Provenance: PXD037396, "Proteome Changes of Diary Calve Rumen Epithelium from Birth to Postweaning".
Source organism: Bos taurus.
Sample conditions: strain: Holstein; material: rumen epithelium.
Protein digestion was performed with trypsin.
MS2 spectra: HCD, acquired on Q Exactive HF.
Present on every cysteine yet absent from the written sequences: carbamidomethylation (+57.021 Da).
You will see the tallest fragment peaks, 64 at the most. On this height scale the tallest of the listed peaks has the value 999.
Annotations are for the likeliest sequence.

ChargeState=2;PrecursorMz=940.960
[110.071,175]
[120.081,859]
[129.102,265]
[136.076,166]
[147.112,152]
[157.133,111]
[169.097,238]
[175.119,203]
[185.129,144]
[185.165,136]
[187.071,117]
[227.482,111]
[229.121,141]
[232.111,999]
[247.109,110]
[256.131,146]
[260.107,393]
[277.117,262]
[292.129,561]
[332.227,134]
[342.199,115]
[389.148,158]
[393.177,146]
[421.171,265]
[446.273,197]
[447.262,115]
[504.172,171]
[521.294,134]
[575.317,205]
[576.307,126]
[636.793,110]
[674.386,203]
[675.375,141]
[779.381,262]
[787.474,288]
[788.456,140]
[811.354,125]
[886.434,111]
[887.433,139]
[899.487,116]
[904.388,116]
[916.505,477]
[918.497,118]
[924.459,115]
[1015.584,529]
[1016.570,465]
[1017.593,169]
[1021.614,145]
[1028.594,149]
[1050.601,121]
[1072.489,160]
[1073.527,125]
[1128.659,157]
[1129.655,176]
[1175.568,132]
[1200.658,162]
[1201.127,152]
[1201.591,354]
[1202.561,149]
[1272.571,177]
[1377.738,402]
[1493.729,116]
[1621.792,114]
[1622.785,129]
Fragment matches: y1-H2O (129.10), Y immonium (136.08), y1 (147.11), a2 (232.11), b2 (260.11), b3 (389.15), b4 (504.17), y9 (1050.60), y12 (1377.74), y14 (1621.79), y14 isotope (1622.79)
Best candidate: CVEDPETGLYMLQVVK
Confidence in the match: 90%
Modifications: only the fixed ones
Molecular formula: C82H133N19O27S2
Calculated mass: 1879.9060 Da
Share of listed intensity explained: 23%
Backbone bonds with an ion: 5 of 15
Order not fixed by the main ion series: C1-V2, P5-T7, G8-V15